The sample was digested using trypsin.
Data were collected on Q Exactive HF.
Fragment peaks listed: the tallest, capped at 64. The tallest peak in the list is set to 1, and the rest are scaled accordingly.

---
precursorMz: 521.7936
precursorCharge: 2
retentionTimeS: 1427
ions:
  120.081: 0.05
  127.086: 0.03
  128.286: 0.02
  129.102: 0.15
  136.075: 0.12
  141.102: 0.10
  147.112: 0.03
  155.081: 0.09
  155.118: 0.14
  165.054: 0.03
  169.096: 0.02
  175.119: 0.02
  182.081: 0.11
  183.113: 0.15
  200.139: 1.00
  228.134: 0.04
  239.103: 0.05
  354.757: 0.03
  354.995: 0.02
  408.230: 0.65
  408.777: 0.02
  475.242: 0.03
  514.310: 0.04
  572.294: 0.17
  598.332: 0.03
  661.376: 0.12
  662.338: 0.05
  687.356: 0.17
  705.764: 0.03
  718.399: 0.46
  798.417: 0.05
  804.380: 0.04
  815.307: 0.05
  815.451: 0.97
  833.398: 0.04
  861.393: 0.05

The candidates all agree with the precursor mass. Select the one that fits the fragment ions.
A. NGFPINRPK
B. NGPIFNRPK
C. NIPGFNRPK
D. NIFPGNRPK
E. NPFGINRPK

Choice C (NIPGFNRPK). The counts of b and y ions that match are 2 for A, 3 for B, 7 for C, 5 for D and 2 for E.

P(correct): 99%
Ion assignments: 200.139 a2 | 815.451 y7 | 408.230 y7++ | 718.399 y6 | 572.294 internal PGFNR | 129.102 y1-H2O | 661.376 y5 | 155.081 internal PG | 120.081 immonium F | 228.134 b2 | 514.310 y4 | 127.086 internal PG-CO | 147.112 y1 | 475.242 internal GFNR